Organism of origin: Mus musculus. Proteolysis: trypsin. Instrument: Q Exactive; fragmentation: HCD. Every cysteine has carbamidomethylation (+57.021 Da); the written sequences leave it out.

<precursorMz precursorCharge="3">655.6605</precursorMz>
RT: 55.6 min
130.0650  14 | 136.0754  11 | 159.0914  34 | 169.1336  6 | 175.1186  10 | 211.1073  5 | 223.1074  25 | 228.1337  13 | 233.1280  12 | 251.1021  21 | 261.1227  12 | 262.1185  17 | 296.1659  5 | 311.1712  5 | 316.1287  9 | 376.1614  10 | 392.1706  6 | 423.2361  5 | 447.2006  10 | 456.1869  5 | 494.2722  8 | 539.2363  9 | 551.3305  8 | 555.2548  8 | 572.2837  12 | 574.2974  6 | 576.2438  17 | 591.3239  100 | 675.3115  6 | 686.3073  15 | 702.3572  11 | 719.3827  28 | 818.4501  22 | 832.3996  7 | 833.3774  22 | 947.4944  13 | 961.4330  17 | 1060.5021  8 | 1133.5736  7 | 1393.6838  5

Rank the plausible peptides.
FNNPVPYWEVQPATFR (confidence 99%)

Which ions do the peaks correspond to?
591.3239 y5, 159.0914 immonium W, 719.3827 y6, 818.4501 y7, 576.2438 internal PYWE, 262.1185 b2, 947.4944 y8, 228.1337 internal VQ, 233.1280 internal PY-CO, 261.1227 internal PY, 572.2837 b5, 702.3572 y6-NH3, 136.0754 immonium Y, 175.1186 y1, 447.2006 internal PYW, 376.1614 b3, 316.1287 internal WE, 555.2548 b5-NH3, 494.2722 y4, 1133.5736 y9, 832.3996 b7, 574.2974 y5-NH3, 675.3115 internal PYWEV, 456.1869 b4-NH3, 423.2361 y3, 1393.6838 y11, 311.1712 internal NPV, 296.1659 y5^2

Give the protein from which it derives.
Biglycan (Bgn, P28653), residues 339 to 354.